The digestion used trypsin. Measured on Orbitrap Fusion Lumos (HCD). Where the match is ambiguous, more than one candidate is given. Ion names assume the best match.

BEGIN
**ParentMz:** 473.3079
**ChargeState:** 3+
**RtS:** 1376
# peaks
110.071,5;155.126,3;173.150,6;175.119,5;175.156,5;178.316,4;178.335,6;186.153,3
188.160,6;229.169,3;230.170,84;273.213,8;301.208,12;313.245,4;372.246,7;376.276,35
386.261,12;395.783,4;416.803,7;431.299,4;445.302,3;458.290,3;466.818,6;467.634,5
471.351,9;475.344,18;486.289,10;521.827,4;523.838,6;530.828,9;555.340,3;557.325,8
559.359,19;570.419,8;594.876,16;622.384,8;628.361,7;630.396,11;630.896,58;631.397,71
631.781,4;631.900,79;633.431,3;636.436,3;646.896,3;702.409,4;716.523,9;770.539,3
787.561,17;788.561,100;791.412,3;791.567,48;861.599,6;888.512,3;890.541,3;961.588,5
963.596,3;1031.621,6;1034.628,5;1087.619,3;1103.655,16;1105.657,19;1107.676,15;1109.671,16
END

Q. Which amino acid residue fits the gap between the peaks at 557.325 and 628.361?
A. The residue mass of alanine (A) is 71.037, which matches the gap of 71.036.

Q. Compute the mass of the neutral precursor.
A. From (m/z − 1.00728) × 3 we get 1416.902 Da.

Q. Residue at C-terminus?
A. It is lysine (K).

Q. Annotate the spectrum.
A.
ion	m/z
intact tag	230.17
a1	273.21
b1	301.21
b2	372.25
y1	376.28
y3 2+	395.78
y4 2+	431.30
a3	458.29
y5 2+	466.82
parent-NH3 3+	467.63
b3	486.29
b7 2+	521.83
y6 2+	523.84
b4	557.33
y7 2+	559.36
b5	628.36
y4	861.60

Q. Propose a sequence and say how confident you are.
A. {"[TMT6plex]-AANAAGK[TMT6plex]K[TMT6plex]": "almost certain"}

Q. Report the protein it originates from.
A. Deoxynucleotidyltransferase terminal-interacting protein 2 (DNTTIP2, Q5QJE6), residues 740 to 747.

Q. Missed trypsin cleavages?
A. missed=1; after K7.

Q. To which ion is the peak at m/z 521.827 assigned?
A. m/z 521.827 is b7 2+: the first 7 residues (AANAAGK), charge 2+.